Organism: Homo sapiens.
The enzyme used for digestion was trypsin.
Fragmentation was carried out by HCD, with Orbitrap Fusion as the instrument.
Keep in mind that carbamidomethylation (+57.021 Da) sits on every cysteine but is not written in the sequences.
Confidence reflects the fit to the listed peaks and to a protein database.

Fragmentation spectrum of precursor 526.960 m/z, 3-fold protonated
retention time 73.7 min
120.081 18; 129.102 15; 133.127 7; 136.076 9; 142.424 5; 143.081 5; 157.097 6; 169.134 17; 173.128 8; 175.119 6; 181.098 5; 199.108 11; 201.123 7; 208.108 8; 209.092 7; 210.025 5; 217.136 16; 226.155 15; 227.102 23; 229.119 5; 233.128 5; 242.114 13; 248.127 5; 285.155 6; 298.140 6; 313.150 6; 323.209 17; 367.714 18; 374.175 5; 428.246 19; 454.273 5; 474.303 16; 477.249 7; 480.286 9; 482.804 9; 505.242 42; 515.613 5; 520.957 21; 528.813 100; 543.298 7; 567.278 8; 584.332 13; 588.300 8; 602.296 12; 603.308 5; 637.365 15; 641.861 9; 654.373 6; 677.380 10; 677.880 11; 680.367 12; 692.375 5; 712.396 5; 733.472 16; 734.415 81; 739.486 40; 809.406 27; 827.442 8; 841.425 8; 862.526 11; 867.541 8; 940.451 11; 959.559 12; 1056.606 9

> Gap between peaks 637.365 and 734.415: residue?
The spacing comes out at 97.050. That corresponds to proline (P), residue mass 97.053.

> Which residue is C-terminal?
Arginine (R)

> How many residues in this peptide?
Length: 14 residues.

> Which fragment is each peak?
  136.076 Imm-Y
  173.128 int(SL-CO)
  175.119 y1
  199.108 int(PE-CO)
  201.123 int(SL)
  208.108 b2-H2O
  209.092 b2-NH3
  226.155 int(PK)
  227.102 int(PE)
  298.140 int(APE)
  323.209 int(PPK)
  367.714 y6^2
  428.246 y11^3
  474.303 y4
  480.286 y8^2
  505.242 b5-H2O
  520.957 parent-H2O^3
  528.813 y9^2
  584.332 y10-H2O^2
  602.296 b6-H2O
  637.365 y5
  641.861 y11^2
  677.380 y12^2
  677.880 y12^2 13C
  734.415 y6
  827.442 b8-H2O
  959.559 y8

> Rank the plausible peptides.
1. QPAPEPPKPYSLVR (very strong, 99%)